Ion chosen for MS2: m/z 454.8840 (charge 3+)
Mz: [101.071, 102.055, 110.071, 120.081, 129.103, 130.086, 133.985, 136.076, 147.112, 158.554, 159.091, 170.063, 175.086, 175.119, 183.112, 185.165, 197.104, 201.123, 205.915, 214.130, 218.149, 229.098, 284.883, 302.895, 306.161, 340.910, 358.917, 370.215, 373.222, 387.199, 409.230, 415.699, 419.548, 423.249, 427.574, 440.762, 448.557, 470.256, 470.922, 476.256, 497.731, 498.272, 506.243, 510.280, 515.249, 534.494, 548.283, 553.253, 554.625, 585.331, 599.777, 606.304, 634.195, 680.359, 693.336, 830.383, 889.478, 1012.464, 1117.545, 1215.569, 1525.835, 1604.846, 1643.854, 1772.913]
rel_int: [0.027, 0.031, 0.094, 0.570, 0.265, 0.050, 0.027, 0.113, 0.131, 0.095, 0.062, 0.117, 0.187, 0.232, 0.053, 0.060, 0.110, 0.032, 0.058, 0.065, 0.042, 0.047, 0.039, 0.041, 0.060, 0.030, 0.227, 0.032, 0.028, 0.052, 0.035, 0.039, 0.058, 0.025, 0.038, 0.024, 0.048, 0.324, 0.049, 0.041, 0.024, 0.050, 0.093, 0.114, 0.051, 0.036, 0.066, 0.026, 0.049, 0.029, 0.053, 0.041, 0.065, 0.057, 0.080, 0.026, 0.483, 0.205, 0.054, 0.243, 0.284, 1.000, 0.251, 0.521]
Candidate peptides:
#1 FWQAHSGIC(cam)TR, near certain
PTMs: carbamidomethylation on C9
Elemental formula: C60H87N19O16S
Calculated mass: 1361.6299 Da
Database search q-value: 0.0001
Source protein: Target of rapamycin complex subunit LST8 (MLST8, Q9BVC4)
Position in protein: 26-36
Peak annotations: F immonium at 120.081, y10 at 1215.569, y1 at 175.119, y9-NH3 at 1012.464, H immonium at 110.071, y9-H2O²⁺ at 506.243, y6 at 693.336, W immonium at 159.091, a2 at 306.161, y10-NH3²⁺ at 599.777, y9²⁺ at 515.249, y5 at 606.304, y7²⁺ at 415.699, Q immonium at 101.071

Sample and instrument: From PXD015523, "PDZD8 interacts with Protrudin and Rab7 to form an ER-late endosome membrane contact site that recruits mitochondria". The origin of the sample is Homo sapiens. Conditions of this sample: strain: HCT116; material: cells; treatment: DSP crosslinking; extract: immunoprecipitation, on-bead tryptic digest. For digestion, trypsin was used. Instrument used: Q Exactive Plus. Fragment peaks have been charge-reduced to 1+ wherever their charge could be determined.